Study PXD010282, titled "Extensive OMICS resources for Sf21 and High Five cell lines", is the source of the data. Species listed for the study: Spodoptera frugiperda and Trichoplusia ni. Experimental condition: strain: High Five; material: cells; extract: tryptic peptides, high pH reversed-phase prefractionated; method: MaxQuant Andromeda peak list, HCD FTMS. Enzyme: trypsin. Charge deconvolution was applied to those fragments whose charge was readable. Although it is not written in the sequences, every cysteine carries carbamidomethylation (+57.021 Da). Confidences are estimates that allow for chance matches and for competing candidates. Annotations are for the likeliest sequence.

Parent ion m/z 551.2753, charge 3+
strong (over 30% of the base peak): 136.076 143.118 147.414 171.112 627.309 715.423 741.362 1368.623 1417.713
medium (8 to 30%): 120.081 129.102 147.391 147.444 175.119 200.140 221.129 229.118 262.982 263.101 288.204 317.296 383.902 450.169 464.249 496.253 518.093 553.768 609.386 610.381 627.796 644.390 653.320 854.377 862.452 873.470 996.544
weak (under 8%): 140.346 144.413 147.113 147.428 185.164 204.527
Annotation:
175.119: y1+
644.390: y6+
715.423: y7+
862.452: y8+
496.253: y9++
553.768: y10++
627.309: y11++
1368.623: y12+
741.362: y13++
171.112: b2+
1417.713: y13-CH4SO+
143.118: a2+
229.118: internal-ID
263.101: internal-DF
120.081: F immonium
Matches:
1) AVIDFDEM[Oxidation]AGGLNKR | 0.99
Mods: oxidation on M8; Molecular formula: C70H114N20O24S; Monoisotopic mass: 1650.8036 Da; Share of listed intensity explained: 57%; Cleavages seen: 9 of 14; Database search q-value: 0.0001; Stretches of unproven order: A1-V2, G10-K14